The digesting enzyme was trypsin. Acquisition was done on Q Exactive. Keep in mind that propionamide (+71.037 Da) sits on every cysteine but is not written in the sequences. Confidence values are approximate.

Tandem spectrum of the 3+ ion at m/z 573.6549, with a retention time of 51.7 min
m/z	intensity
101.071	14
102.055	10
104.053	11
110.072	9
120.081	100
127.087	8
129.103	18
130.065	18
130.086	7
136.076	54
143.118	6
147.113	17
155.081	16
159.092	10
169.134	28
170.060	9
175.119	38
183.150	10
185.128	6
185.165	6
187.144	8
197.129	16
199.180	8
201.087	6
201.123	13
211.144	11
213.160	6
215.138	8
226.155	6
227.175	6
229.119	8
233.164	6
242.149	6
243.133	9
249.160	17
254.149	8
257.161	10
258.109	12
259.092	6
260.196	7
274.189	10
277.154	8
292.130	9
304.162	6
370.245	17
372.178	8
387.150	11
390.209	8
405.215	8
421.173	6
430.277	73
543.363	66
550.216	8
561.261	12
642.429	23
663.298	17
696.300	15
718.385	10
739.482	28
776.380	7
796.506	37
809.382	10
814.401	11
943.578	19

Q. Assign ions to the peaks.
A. {"175.119": "y1 +R", "274.189": "y2 +V", "430.277": "y4 +GV", "543.363": "y5 +L", "642.429": "y6 +V", "739.482": "y7 +P", "370.245": "y7²⁺", "796.506": "y8 +G", "943.578": "y9 +F", "277.154": "b2 +IY", "405.215": "b3 +Q", "663.298": "b5 +EE", "776.380": "b6 +I", "257.161": "y2-NH3", "249.160": "a2", "127.087": "int GP-CO", "155.081": "int GP", "169.134": "int PV-CO", "185.165": "int VL-CO", "197.129": "int PV", "213.160": "int VL", "215.138": "int EI-CO", "243.133": "int EI", "254.149": "int GPV", "258.109": "int QE", "259.092": "int EE", "292.130": "int YQ", "372.178": "int EEI", "387.150": "int QEE", "421.173": "int YQE", "550.216": "int YQEE", "101.071": "imm. Q", "102.055": "imm. E", "120.081": "imm. F", "136.076": "imm. Y"}

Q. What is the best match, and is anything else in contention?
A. IYQEEIFGPVLGVVR
Estimated confidence: near certain, 99%

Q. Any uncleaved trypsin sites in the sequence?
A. It has none.

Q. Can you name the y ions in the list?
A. y1, y2, y4, y5, y6, y7, y8 and y9.